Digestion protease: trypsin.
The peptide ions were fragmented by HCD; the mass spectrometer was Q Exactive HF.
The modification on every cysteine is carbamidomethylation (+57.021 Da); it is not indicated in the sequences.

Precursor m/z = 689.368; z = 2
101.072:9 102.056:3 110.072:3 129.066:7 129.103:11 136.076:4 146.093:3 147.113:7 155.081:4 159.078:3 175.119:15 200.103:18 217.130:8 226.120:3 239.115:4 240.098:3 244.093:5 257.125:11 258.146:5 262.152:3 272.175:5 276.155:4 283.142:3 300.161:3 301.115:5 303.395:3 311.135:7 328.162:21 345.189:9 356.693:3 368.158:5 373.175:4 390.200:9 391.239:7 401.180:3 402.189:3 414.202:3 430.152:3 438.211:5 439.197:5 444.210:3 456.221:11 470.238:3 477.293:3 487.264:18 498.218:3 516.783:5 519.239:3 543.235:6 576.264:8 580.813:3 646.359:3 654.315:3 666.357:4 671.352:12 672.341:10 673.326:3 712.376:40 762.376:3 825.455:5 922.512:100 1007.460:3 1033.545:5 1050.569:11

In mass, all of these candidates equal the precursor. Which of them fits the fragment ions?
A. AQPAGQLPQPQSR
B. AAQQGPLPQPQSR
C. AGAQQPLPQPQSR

Option C: AGAQQPLPQPQSR. The b and y ion matches total 8 for A, 9 for B and 13 for C.

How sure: 99%
Fragment ions: {"175.119": "y1", "262.152": "y2", "487.264": "y4", "712.376": "y6", "356.693": "y6²⁺", "825.455": "y7", "922.512": "y8", "1050.569": "y9", "129.066": "b2", "200.103": "b3", "328.162": "b4", "456.221": "b5", "666.357": "b7", "470.238": "y4-NH3", "1033.545": "y9-NH3", "516.783": "y9-H2O²⁺", "580.813": "y10-H2O²⁺", "311.135": "b4-NH3", "438.211": "b5-H2O", "439.197": "b5-NH3", "101.072": "a2", "226.120": "int QP", "257.125": "int QQ"}